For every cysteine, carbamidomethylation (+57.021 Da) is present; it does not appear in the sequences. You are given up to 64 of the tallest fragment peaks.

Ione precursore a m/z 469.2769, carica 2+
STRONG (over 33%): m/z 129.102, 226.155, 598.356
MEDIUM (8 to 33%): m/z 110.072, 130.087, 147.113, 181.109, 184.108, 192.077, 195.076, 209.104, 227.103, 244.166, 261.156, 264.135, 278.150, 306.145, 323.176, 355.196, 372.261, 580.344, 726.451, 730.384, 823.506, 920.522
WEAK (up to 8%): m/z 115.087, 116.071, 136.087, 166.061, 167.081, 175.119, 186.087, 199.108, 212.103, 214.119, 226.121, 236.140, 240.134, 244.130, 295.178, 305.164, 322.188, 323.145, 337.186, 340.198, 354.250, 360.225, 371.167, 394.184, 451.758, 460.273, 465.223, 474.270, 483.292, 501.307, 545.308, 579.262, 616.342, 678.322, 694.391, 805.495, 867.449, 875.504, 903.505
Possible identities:
* NPKPEKPK (0.99)
Formula: C42H72N12O12
Share of listed intensity explained: 62%
Bonds covered: 7 of 7
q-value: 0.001
Fragment assignments: 129.102 [y1-H2O] | 130.087 [y1-NH3] | 147.113 [y1] | 184.108 [a2] | 195.076 [b2-NH3] | 212.103 [b2] | 226.155 [y2-H2O] | 244.166 [y2] | 322.188 [b3-H2O] | 323.176 [b3-NH3] | 337.186 [int. KPE-H2O] | 340.198 [b3] | 354.250 [y3-H2O] | 355.196 [int. KPE] | 372.261 [y3] | 460.273 [precursor-H2O++] | 483.292 [y4-H2O] | 501.307 [y4] | 580.344 [y5-H2O] | 598.356 [y5] | 694.391 [b6] | 726.451 [y6] | 805.495 [y7-H2O] | 823.506 [y7]

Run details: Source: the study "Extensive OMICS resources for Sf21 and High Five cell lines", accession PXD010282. The study's record names Spodoptera frugiperda and Trichoplusia ni. Sample conditions: strain: Sf21; material: cells; extract: tryptic peptides, high pH reversed-phase prefractionated; method: MaxQuant Andromeda peak list, HCD FTMS. Proteolysis: trypsin. The software merged each recognised isotope cluster into one peak at charge 1.